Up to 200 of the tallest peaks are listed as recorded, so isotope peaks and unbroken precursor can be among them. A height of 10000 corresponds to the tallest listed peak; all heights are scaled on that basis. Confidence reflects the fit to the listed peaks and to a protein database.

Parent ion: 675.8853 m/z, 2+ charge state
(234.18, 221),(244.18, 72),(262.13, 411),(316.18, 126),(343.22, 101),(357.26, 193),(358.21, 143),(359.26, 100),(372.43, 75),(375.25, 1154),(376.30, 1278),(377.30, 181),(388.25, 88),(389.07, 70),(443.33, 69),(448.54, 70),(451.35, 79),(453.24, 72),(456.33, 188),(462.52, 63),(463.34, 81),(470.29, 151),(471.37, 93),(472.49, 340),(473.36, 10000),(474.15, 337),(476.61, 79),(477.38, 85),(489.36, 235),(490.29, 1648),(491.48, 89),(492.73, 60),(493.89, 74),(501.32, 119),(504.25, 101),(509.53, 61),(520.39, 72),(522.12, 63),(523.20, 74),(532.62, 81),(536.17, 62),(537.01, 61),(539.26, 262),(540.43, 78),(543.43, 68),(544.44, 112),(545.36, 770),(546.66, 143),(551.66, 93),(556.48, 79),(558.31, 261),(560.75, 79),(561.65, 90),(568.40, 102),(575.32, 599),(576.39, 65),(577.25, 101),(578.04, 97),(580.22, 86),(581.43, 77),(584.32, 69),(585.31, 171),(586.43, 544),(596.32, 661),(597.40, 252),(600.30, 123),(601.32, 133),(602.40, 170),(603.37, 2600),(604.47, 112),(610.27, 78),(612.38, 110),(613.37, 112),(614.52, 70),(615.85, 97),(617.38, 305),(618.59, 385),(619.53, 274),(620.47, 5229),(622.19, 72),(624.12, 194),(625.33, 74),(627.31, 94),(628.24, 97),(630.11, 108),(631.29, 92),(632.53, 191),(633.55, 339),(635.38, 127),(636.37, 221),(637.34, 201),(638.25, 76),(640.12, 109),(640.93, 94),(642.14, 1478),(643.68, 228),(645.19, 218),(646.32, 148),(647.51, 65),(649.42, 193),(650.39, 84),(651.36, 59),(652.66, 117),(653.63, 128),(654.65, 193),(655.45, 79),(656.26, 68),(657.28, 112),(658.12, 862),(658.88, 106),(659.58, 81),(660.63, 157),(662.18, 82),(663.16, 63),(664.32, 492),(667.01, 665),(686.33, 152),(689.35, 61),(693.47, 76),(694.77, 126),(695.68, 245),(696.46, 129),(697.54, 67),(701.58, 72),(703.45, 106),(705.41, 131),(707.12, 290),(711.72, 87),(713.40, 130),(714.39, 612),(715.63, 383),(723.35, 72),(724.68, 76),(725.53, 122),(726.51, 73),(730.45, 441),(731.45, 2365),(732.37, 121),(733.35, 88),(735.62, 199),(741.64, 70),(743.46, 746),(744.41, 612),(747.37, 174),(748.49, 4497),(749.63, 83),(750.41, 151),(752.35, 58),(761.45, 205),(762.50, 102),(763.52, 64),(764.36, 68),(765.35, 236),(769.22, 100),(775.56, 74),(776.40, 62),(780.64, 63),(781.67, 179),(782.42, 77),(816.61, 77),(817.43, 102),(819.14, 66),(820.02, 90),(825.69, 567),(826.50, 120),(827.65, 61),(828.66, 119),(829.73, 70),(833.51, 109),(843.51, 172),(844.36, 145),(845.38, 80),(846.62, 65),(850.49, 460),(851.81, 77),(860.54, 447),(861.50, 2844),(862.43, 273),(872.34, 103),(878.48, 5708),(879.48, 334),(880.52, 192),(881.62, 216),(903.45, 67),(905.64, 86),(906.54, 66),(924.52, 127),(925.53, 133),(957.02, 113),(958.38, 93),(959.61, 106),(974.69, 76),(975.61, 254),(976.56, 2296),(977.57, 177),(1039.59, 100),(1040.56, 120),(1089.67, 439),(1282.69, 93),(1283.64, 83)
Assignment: NFIDIQFPK(tmt) (confidence 99%)
Theoretical neutral mass: 1349.7546 Da | Error: +1.1 ppm | Intensity explained: 65% | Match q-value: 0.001 | Protein match: GRB2-related adapter protein 2 (GRAP2, O75791) | Location: 49-57 | Organism: Homo sapiens
Ions assigned: 473.36 y2, 878.48 b7, 620.47 y3, 748.49 y4, 861.50 y5, 603.37 b5, 731.45 b6, 976.56 y6, 490.29 b4, 376.30 y1, 375.25 b3, 545.36 y7++, 667.01 prec-H2O++, 714.39 b6-NH3, 575.32 a5, 586.43 b5-NH3, 850.49 a7, 860.54 b7-H2O, 730.45 y4-H2O, 1089.67 y7, 262.13 b2, 879.48 b7 13C, 862.43 y5 13C, 975.61 b8, 234.18 a2, 377.30 y1 13C, 977.57 y6 13C, 732.37 b6 13C, 604.47 b5 13C, 491.48 b4 13C, 749.63 y4 13C

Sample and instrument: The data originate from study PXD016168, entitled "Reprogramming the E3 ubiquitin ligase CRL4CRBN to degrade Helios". Sample from Homo sapiens. Sample conditions: run type: fraction series; strain: Jurkat; material: cells; health: T-cell acute lymphoblastic leukemia cell line; time: 4 hours; tmt channels: vehicle (DMSO) x3, ALV1 1 µM, ALV2 1 µM; fraction: 7. Peptides were generated by digestion with trypsin. MS2 spectra: CID, acquired on Orbitrap Fusion Lumos. MS2 resolution: low (0.5 m/z tolerance).